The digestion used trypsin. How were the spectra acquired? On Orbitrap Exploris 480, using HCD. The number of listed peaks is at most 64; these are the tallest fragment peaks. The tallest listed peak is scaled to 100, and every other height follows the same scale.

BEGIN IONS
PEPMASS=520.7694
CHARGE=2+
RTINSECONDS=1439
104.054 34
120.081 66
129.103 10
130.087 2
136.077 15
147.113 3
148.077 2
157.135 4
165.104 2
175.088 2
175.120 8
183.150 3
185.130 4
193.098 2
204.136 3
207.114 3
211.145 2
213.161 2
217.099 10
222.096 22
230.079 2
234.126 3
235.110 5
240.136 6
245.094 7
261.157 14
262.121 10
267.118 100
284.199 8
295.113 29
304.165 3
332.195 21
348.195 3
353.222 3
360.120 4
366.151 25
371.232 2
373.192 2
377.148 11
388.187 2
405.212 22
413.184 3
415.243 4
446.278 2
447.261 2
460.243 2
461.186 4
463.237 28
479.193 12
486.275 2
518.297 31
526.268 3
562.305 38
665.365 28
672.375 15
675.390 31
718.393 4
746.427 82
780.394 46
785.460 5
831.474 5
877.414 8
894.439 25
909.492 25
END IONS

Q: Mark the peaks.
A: 147.11 y1, 204.14 y2, 261.16 y3, 332.20 y4, 463.24 y5, 562.31 y6, 675.39 y7, 746.43 y8, 909.49 y9, 295.11 b2, 366.15 b3, 129.10 y1-H2O, 130.09 y1-NH3, 267.12 a2, 157.14 internal AI-CO, 185.13 internal AI, 207.11 internal YA-CO, 213.16 internal IV, 235.11 internal YA, 284.20 internal AIV, 348.20 internal YAI, 415.24 internal AIVM, 447.26 internal YAIV, 104.05 imm. M, 136.08 imm. Y

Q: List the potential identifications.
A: MYAIVMAGGK
Confidence: almost certain
Runners-up: -
Probably co-isolated: FNDFITER (2+, m/z 521.25): 175.12 y1, 262.12 b2, 304.17 y2, 377.15 b3, 405.21 y3, 518.30 y4, 665.37 y5, 780.39 y6, 894.44 y7